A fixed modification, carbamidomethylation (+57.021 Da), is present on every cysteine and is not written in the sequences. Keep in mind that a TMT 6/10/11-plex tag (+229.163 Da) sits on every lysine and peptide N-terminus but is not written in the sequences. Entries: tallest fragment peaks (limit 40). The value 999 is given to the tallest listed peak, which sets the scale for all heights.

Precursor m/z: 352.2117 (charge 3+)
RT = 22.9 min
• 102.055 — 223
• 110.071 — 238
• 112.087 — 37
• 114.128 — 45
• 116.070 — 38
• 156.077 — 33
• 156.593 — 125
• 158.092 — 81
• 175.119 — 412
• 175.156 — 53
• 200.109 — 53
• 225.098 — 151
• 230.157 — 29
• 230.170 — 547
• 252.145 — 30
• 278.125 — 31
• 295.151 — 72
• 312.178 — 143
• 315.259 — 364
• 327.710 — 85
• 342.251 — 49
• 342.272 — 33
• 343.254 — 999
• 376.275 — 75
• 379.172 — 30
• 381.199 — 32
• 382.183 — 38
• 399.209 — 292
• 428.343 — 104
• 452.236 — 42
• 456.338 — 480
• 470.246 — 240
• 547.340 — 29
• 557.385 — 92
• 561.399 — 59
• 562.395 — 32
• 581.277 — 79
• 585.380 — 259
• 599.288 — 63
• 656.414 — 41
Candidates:
  LLEASHR [0.99]
Modified residues: only the fixed ones | Molecular formula: C43[13C]4H80N13[15N]O13 | Calculated mass: 1053.6134 Da | Share of listed intensity explained: 89% | Backbone bonds with an ion: 6 of 6 | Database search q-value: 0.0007 | Residues whose order the peaks leave open: none
Explained peaks:
ion	m/z
y1	175.119
y2	312.178
y2++	156.593
y3	399.209
y3++	200.109
y4	470.246
y5	599.288
b1	343.254
b2	456.338
b3	585.380
b4	656.414
y1-NH3	158.092
y2-NH3	295.151
y3-H2O	381.199
y3-NH3	382.183
y4-H2O	452.236
y5-H2O	581.277
a1	315.259
a2	428.343
a3	557.385
int SH	225.098
Imm-E	102.055
Imm-H	110.071
Imm-R-NH3	112.087
whole tag	230.170

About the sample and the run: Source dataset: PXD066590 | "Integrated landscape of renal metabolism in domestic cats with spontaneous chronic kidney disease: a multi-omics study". Sample organism: Felis catus. The sample: material: kidney medulla. The proteins were cleaved with trypsin. Note that the instrument was Orbitrap Fusion Lumos.